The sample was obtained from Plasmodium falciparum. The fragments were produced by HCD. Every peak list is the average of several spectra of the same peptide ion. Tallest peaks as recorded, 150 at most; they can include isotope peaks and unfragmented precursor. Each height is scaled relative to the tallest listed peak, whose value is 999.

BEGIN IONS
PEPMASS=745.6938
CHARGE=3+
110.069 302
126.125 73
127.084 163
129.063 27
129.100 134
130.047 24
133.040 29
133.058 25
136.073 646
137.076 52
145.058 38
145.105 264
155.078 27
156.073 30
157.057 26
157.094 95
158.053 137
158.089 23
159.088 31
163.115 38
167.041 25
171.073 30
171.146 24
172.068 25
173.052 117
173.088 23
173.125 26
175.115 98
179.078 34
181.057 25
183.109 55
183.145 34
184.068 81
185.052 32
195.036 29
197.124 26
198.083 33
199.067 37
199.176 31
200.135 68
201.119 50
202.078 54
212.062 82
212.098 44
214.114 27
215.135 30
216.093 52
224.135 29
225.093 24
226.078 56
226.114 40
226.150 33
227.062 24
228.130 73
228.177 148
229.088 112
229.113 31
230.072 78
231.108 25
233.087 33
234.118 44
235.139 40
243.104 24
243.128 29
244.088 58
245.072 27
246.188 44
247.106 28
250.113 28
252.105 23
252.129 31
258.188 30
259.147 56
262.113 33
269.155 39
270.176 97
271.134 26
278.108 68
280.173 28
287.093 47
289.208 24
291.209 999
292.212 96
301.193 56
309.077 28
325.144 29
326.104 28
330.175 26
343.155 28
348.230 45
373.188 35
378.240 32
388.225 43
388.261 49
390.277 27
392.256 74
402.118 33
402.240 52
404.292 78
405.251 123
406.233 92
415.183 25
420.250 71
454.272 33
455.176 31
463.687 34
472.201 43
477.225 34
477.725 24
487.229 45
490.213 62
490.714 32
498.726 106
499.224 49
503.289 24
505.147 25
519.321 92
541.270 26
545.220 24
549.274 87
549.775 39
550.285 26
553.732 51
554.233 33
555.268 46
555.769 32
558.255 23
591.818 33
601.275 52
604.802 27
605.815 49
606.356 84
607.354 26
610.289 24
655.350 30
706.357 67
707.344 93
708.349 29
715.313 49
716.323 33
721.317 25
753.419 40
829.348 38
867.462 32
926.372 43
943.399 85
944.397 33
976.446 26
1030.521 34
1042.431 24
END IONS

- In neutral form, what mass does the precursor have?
  Computed: 2234.060 Da. Method: (m/z − 1.00728) × 3.

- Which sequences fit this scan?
  * (itraq4)-NNNNNNNYVYNFSLDK(itraq4), near certain

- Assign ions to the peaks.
  291.209 (y1+), 406.233 (y2+), 519.321 (y3+), 606.356 (y4+), 753.419 (y5+), 867.462 (y6+), 1030.521 (y7+), 259.147 (b1+), 373.188 (b2+), 487.229 (b3+), 601.275 (b4+), 715.313 (b5+), 829.348 (b6+), 943.399 (b7+), 388.225 (y2-H2O+), 926.372 (b7-NH3+), 136.073 (immonium Y), 145.105 (cleaved tag), 137.076 (immonium Y iso1), 292.212 (y1+ iso1), 607.354 (y4+ iso1), 716.323 (b5+ iso1), 944.397 (b7+ iso1)